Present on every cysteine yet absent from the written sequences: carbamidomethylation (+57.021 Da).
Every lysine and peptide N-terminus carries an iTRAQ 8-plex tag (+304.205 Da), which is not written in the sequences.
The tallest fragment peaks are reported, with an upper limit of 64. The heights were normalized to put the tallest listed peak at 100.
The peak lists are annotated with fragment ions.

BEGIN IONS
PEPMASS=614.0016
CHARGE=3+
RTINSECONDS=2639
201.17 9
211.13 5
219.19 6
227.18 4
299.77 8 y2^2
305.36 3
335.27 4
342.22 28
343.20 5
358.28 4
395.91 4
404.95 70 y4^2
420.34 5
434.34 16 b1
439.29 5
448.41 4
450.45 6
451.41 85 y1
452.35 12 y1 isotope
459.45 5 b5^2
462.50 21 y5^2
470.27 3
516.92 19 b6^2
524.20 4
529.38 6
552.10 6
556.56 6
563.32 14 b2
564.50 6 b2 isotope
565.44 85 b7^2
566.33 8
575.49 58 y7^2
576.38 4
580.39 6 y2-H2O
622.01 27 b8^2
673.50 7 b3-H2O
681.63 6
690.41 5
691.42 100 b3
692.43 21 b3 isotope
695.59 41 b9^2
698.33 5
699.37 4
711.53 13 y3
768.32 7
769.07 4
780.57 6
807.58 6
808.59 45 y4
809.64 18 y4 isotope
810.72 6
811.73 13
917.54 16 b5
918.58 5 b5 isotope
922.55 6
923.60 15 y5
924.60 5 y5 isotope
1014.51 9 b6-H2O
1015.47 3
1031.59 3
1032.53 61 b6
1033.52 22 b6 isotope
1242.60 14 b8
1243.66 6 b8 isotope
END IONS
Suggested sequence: EEQPEDPLFK (99%)
Elemental formula: C69[13C]14H130N18[15N]2O26; Calculated mass: 1838.9876 Da; Precursor error: -2.5 ppm; Intensity explained: 80%; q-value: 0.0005; Order not shown by the fragments: P4-E5

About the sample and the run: Organism of origin: Rattus rattus. Sample details: material: INS-1E insulinoma cells; strain: INS-1E. The protein sample was treated with trypsin for digestion. The measurements used LTQ Orbitrap Velos as the mass spectrometer and CID for fragmentation. Fragment tolerance: 0.5 m/z.